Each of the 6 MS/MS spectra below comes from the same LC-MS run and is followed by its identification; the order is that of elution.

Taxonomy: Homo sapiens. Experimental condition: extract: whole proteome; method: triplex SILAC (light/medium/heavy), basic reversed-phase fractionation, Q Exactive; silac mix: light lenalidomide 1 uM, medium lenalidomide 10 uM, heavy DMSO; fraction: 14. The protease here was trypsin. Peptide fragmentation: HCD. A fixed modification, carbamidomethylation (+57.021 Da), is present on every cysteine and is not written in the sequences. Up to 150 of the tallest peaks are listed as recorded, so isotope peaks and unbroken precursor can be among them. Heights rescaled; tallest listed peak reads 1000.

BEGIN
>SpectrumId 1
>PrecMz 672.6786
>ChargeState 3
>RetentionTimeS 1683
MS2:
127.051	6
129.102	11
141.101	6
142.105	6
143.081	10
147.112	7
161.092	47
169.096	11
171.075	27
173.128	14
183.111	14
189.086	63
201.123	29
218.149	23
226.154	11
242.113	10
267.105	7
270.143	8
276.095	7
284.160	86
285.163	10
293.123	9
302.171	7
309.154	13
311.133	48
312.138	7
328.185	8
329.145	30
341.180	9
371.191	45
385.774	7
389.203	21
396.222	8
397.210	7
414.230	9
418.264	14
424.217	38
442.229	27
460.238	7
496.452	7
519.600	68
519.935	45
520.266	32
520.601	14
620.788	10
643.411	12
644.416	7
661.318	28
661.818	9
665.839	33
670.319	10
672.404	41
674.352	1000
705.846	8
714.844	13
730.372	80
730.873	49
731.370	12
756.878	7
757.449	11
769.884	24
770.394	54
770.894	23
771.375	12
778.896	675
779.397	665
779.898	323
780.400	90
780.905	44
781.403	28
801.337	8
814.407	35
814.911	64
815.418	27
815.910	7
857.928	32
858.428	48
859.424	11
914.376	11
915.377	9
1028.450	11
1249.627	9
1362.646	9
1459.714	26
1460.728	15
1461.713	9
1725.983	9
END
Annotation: [(129.102, "y1-H2O"), (141.101, "internal AP-CO"), (147.112, "y1"), (161.092, "a2"), (169.096, "internal AP"), (171.075, "b2-H2O"), (189.086, "b2"), (201.123, "y2-NH3"), (218.149, "y2"), (226.154, "internal PK"), (284.160, "b3-H2O"), (285.163, "b3-H2O 13C"), (302.171, "b3"), (309.154, "internal PPN"), (371.191, "b4-H2O"), (389.203, "b4"), (418.264, "y4"), (442.229, "b5-H2O"), (460.238, "b5"), (643.411, "y6"), (644.416, "y6 13C"), (730.372, "y14(2+)"), (730.873, "y14(2+) 13C"), (731.370, "y14(2+) 13C2"), (757.449, "y7"), (769.884, "y15-H2O(2+)"), (778.896, "y15(2+)"), (779.397, "y15(2+) 13C"), (779.898, "y15(2+) 13C2"), (780.400, "y15(2+) 13C3"), (814.407, "y16(2+)"), (814.911, "y16(2+) 13C"), (815.418, "y16(2+) 13C2"), (857.928, "y17(2+)"), (858.428, "y17(2+) 13C")]
Plausible peptides:
1) TSLSAPPNSSSTENPKTVAK	0.90
Order not fixed by the main ion series: T1-S2, P7-E13, P15-K16, T17-V18

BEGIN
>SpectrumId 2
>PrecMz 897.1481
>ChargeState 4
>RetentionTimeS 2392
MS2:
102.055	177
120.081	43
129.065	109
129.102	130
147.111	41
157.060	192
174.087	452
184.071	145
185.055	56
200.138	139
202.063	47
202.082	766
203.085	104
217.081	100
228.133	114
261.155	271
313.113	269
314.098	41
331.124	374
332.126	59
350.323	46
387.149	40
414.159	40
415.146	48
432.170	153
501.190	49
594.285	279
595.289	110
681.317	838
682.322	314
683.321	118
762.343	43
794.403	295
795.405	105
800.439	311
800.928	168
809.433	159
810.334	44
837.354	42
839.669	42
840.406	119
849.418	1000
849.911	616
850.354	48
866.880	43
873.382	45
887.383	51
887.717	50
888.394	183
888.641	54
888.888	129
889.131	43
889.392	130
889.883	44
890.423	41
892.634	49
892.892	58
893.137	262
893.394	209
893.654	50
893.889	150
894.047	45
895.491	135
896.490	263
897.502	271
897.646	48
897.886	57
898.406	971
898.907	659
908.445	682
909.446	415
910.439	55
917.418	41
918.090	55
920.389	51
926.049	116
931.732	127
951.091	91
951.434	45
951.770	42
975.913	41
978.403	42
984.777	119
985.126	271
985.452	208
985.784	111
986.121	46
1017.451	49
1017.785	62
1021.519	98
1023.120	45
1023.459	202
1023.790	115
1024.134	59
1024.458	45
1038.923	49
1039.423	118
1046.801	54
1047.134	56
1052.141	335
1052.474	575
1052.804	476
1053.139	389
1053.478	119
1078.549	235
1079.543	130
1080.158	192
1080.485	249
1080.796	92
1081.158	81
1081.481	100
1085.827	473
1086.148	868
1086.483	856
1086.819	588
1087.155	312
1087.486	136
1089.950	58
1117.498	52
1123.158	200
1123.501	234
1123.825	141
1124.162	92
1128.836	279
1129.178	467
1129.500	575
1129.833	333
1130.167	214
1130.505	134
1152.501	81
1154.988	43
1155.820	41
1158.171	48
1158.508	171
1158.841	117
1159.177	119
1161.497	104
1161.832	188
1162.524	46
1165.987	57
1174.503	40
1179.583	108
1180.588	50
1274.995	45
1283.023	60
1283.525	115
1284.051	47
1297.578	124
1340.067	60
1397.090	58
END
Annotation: [(102.055, "immonium E"), (120.081, "immonium F"), (129.102, "y1-H2O"), (147.111, "y1"), (174.087, "a2"), (184.071, "b2-H2O"), (185.055, "b2-NH3"), (200.138, "internal IN-CO"), (202.082, "b2"), (203.085, "b2 13C"), (217.081, "internal SE"), (228.133, "internal IN"), (261.155, "y2"), (313.113, "b3-H2O"), (314.098, "b3-NH3"), (331.124, "b3"), (332.126, "b3 13C"), (414.159, "b4-H2O"), (415.146, "b4-NH3"), (432.170, "b4"), (501.190, "b5-H2O"), (594.285, "y5"), (595.289, "y5 13C"), (681.317, "y6"), (682.322, "y6 13C"), (683.321, "y6 13C2"), (794.403, "y7"), (795.405, "y7 13C"), (890.423, "y8-H2O"), (892.634, "precursor-H2O(4+)"), (892.892, "precursor-NH3(4+)"), (893.394, "b25(3+)"), (908.445, "y8"), (909.446, "y8 13C"), (917.418, "y25(3+)"), (951.091, "y26(3+)"), (951.434, "y26(3+) 13C"), (951.770, "y26(3+) 13C2"), (984.777, "y27(3+)"), (1021.519, "y9"), (1023.120, "y28(3+)"), (1038.923, "b19(2+)"), (1039.423, "b19(2+) 13C"), (1052.141, "y29(3+)"), (1052.474, "y29(3+) 13C"), (1052.804, "y29(3+) 13C2"), (1053.139, "y29(3+) 13C3"), (1078.549, "y10"), (1079.543, "y10 13C"), (1085.827, "y30(3+)"), (1128.836, "y31(3+)"), (1129.178, "y31(3+) 13C"), (1179.583, "y11"), (1180.588, "y11 13C"), (1283.023, "b24(2+)"), (1283.525, "b24(2+) 13C")]
Plausible peptides:
1) NSETSDTTGTHESDRNKESSDQTGINISGFENK	0.99
Order not fixed by the main ion series: N1-S2, G9-S19, S20-Q22, G29-E31

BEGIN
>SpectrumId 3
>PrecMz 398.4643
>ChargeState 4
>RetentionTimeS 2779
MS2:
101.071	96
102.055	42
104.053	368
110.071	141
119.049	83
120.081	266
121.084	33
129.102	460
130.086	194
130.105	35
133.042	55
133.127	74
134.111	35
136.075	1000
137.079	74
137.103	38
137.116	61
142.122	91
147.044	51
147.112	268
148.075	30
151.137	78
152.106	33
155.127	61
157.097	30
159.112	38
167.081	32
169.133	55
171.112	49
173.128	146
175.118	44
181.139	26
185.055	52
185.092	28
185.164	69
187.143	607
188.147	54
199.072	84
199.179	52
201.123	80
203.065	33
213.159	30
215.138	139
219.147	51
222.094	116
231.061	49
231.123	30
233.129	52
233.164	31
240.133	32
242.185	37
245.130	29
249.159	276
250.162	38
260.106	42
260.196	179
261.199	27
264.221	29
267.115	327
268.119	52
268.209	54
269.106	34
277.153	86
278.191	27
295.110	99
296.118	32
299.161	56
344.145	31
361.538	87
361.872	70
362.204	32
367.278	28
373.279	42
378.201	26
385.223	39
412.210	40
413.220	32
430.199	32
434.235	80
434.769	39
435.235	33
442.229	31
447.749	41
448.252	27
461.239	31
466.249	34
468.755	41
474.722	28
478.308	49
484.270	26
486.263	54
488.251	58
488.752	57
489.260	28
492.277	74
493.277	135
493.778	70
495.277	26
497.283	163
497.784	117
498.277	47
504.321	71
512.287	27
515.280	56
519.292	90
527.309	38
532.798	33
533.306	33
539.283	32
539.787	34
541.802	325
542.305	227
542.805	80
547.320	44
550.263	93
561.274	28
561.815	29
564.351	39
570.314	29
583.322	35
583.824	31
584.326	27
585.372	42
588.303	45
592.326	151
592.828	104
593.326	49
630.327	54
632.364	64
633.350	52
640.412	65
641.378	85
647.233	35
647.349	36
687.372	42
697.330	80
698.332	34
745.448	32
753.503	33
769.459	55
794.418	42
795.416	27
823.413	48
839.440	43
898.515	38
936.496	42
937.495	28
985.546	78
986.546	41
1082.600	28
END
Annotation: [(102.055, "immonium E"), (104.053, "immonium M"), (110.071, "immonium H"), (129.102, "y1-H2O"), (130.086, "y1-NH3"), (130.105, "y1-H2O 13C"), (136.075, "immonium Y"), (137.079, "immonium Y 13C"), (147.112, "y1"), (157.097, "internal PS-CO"), (167.081, "internal PS-H2O"), (185.092, "internal PS"), (187.143, "y3(2+)"), (215.138, "internal LT"), (242.185, "y2-H2O"), (245.130, "internal ML"), (249.159, "internal YL-CO"), (250.162, "internal YL-CO 13C"), (260.196, "y2"), (261.199, "y2 13C"), (267.115, "a2"), (268.119, "a2 13C"), (269.106, "internal HM"), (277.153, "internal YL"), (295.110, "b2"), (361.538, "y9(3+)"), (361.872, "y9(3+) 13C"), (362.204, "y9(3+) 13C2"), (373.279, "y3"), (378.201, "internal YLT"), (442.229, "internal PSEK"), (484.270, "y8-H2O(2+)"), (493.277, "y8(2+)"), (493.778, "y8(2+) 13C"), (504.321, "y4"), (532.798, "y9-H2O(2+)"), (541.802, "y9(2+)"), (542.305, "y9(2+) 13C"), (542.805, "y9(2+) 13C2"), (583.322, "y10-H2O(2+)"), (583.824, "y10-H2O(2+) 13C"), (584.326, "y10-H2O(2+) 13C2"), (592.326, "y10(2+)"), (592.828, "y10(2+) 13C"), (593.326, "y10(2+) 13C2"), (641.378, "y5"), (898.515, "y7"), (985.546, "y8"), (986.546, "y8 13C"), (1082.600, "y9")]
Plausible peptides:
1) MYLTPSEKHMLLK	0.99
Order not fixed by the main ion series: M1-Y2, E7-K8

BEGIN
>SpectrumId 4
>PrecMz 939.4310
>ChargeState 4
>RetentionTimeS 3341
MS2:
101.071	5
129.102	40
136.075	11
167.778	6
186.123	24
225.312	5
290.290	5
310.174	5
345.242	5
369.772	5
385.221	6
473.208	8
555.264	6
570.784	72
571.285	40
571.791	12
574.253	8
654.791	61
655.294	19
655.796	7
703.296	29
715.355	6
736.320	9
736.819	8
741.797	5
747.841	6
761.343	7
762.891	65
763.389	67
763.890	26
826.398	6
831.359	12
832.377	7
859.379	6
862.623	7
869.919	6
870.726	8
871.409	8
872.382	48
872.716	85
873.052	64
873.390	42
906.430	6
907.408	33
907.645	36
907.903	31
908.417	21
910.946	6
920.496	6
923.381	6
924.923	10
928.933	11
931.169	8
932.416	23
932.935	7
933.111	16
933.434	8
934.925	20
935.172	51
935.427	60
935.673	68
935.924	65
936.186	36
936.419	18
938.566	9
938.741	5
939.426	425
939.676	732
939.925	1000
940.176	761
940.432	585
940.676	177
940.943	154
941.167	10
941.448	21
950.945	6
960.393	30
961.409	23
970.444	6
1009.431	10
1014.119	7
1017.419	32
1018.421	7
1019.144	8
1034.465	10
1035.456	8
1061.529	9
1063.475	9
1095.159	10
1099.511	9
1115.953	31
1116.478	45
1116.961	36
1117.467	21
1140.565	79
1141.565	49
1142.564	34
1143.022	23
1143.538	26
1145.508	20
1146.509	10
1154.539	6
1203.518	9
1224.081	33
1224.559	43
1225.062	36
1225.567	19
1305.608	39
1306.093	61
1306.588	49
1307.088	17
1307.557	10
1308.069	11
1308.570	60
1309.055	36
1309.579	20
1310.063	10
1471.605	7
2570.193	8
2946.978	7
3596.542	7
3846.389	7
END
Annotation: [(101.071, "immonium Q"), (129.102, "y1-H2O"), (136.075, "immonium Y"), (186.123, "internal GK"), (310.174, "y2"), (473.208, "b4"), (570.784, "y9(2+)"), (571.285, "y9(2+) 13C"), (571.791, "y9(2+) 13C2"), (574.253, "b5"), (654.791, "b11(2+)"), (655.294, "b11(2+) 13C"), (655.796, "b11(2+) 13C2"), (703.296, "b6"), (715.355, "y5"), (736.320, "b12(2+)"), (736.819, "b12(2+) 13C"), (762.891, "y12(2+)"), (763.389, "y12(2+) 13C"), (763.890, "y12(2+) 13C2"), (831.359, "b7"), (870.726, "y21(3+)"), (872.382, "b22(3+)"), (872.716, "b22(3+) 13C"), (873.052, "b22(3+) 13C2"), (873.390, "b22(3+) 13C3"), (934.925, "precursor-H2O(4+)"), (935.172, "precursor-NH3(4+)"), (935.427, "precursor-NH3(4+) 13C"), (935.673, "precursor-NH3(4+) 13C2"), (935.924, "precursor-NH3(4+) 13C3"), (939.426, "precursor(4+)"), (939.676, "precursor(4+) 13C"), (939.925, "precursor(4+) 13C2"), (940.176, "precursor(4+) 13C3"), (960.393, "b8"), (1014.119, "b26(3+)"), (1017.419, "b9"), (1018.421, "b9 13C"), (1115.953, "b19(2+)"), (1140.565, "y9"), (1141.565, "y9 13C"), (1142.564, "y9 13C2"), (1145.508, "b10"), (1146.509, "b10 13C"), (1203.518, "b30(3+)"), (1224.081, "y20(2+)"), (1305.608, "y21(2+)"), (1308.570, "b11"), (1309.579, "b11 13C")]
Plausible peptides:
1) NRSDTEQEGKYYSEEAEVDLRDPGRDYELYK	0.90
Order not fixed by the main ion series: N1-D4, S13-D19, L20-D22, P23-D26, Y27-L29

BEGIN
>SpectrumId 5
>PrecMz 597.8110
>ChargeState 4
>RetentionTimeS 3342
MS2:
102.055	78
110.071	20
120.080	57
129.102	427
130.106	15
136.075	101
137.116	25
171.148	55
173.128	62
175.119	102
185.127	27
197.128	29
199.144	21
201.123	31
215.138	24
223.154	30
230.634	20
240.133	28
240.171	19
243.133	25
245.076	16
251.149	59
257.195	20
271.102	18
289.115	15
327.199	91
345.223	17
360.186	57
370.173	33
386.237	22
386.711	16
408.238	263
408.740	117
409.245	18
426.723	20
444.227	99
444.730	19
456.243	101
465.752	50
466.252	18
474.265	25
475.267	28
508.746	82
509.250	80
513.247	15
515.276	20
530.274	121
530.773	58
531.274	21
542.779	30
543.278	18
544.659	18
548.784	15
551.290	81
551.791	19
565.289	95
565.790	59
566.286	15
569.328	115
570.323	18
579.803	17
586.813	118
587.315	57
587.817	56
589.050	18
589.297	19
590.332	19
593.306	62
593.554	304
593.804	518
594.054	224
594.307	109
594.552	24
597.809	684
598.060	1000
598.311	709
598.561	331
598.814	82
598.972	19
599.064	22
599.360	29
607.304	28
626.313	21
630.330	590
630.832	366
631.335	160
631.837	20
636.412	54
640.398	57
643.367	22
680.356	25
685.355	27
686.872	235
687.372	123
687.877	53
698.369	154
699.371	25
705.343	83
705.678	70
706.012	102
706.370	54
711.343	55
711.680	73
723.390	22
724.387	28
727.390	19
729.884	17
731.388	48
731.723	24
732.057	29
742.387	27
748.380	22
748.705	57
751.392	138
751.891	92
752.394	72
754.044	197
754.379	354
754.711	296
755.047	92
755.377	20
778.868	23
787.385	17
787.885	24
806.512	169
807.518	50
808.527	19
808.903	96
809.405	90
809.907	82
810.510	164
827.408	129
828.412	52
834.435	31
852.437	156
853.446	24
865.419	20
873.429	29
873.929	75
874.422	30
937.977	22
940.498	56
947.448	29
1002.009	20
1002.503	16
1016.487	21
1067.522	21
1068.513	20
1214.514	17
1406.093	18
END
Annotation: [(102.055, "immonium E"), (129.102, "b2(2+)"), (173.128, "internal IS-CO"), (175.119, "y1"), (201.123, "internal IS"), (215.138, "internal EI-CO"), (230.634, "y3(2+)"), (240.171, "b2-NH3"), (243.133, "internal EI"), (245.076, "internal ED"), (257.195, "b2"), (386.237, "b3"), (386.711, "b6(2+)"), (408.238, "y6(2+)"), (408.740, "y6(2+) 13C"), (409.245, "y6(2+) 13C2"), (444.227, "b7(2+)"), (444.730, "b7(2+) 13C"), (465.752, "y7(2+)"), (466.252, "y7(2+) 13C"), (508.746, "b8(2+)"), (509.250, "b8(2+) 13C"), (515.276, "b4"), (530.274, "y8(2+)"), (530.773, "y8(2+) 13C"), (531.274, "y8(2+) 13C2"), (565.289, "b9(2+)"), (565.790, "b9(2+) 13C"), (586.813, "y9(2+)"), (587.315, "y9(2+) 13C"), (587.817, "y9(2+) 13C2"), (589.297, "y4"), (593.306, "precursor-H2O(4+)"), (593.554, "precursor-NH3(4+)"), (593.804, "precursor-NH3(4+) 13C"), (594.054, "precursor-NH3(4+) 13C2"), (594.307, "precursor-NH3(4+) 13C3"), (597.809, "precursor(4+)"), (598.060, "precursor(4+) 13C"), (598.311, "precursor(4+) 13C2"), (598.561, "precursor(4+) 13C3"), (630.330, "y10(2+)"), (630.832, "y10(2+) 13C"), (631.335, "y10(2+) 13C2"), (631.837, "y10(2+) 13C3"), (643.367, "b5"), (685.355, "y5-NH3"), (686.872, "y11(2+)"), (687.372, "y11(2+) 13C"), (687.877, "y11(2+) 13C2"), (711.343, "y17(3+)"), (711.680, "y17(3+) 13C"), (742.387, "y12-H2O(2+)"), (751.392, "y12(2+)"), (751.891, "y12(2+) 13C"), (752.394, "y12(2+) 13C2"), (754.044, "y18(3+)"), (754.379, "y18(3+) 13C"), (754.711, "y18(3+) 13C2"), (755.047, "y18(3+) 13C3"), (778.868, "b13-NH3(2+)"), (787.385, "b13(2+)"), (787.885, "b13(2+) 13C"), (808.903, "y13(2+)"), (809.405, "y13(2+) 13C"), (809.907, "y13(2+) 13C2"), (873.429, "y14(2+)"), (1002.009, "y16(2+)"), (1002.503, "y16(2+) 13C"), (1016.487, "b8")]
Plausible peptides:
1) KKEEKEDEISLEDLIERER	0.99
Order not fixed by the main ion series: R17-E18

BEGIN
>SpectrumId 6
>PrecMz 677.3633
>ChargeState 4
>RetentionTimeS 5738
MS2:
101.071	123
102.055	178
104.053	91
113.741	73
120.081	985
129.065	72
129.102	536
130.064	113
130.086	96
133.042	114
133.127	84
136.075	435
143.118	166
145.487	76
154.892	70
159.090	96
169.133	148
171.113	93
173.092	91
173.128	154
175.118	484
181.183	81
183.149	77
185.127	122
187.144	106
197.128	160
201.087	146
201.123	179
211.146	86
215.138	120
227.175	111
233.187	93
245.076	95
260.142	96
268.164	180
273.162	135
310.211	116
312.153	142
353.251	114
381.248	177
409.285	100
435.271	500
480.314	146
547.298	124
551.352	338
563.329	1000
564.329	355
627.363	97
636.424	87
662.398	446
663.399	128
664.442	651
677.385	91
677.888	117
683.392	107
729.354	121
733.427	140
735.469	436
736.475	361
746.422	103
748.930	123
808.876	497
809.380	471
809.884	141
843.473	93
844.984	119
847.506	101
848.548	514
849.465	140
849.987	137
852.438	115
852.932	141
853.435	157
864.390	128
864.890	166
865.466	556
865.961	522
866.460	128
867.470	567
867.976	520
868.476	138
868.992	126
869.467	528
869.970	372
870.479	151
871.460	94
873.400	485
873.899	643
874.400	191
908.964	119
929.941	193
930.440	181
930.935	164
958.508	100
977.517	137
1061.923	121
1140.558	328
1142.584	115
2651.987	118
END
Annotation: [(101.071, "immonium Q"), (102.055, "immonium E"), (104.053, "immonium M"), (120.081, "immonium F"), (133.042, "immonium C(cam)"), (136.075, "immonium Y"), (143.118, "internal VA-CO"), (169.133, "internal PV-CO"), (171.113, "internal VA"), (175.118, "y1"), (185.127, "internal AL"), (197.128, "internal PV"), (227.175, "internal LI"), (245.076, "internal ED"), (260.142, "internal MK"), (268.164, "b3"), (310.211, "internal PVL"), (353.251, "a4"), (381.248, "b4"), (435.271, "y3"), (480.314, "b5"), (551.352, "b6"), (563.329, "y4"), (564.329, "y4 13C"), (662.398, "y5"), (663.399, "y5 13C"), (664.442, "b7"), (733.427, "y6"), (735.469, "b8"), (736.475, "b8 13C"), (808.876, "y13(2+)"), (809.380, "y13(2+) 13C"), (809.884, "y13(2+) 13C2"), (848.548, "b9"), (864.390, "y14-H2O(2+)"), (864.890, "y14-NH3(2+)"), (865.466, "b16(2+)"), (865.961, "b16(2+) 13C"), (866.460, "b16(2+) 13C2"), (873.400, "y14(2+)"), (873.899, "y14(2+) 13C"), (874.400, "y14(2+) 13C2"), (929.941, "y15(2+)"), (930.440, "y15(2+) 13C"), (930.935, "y15(2+) 13C2"), (977.517, "y8"), (1140.558, "y9")]
Plausible peptides:
1) APVLVALALIECGMKYEDAVQFIR	0.99
Order not fixed by the main ion series: A1-V3, C12-K15, E17-D18, F22-I23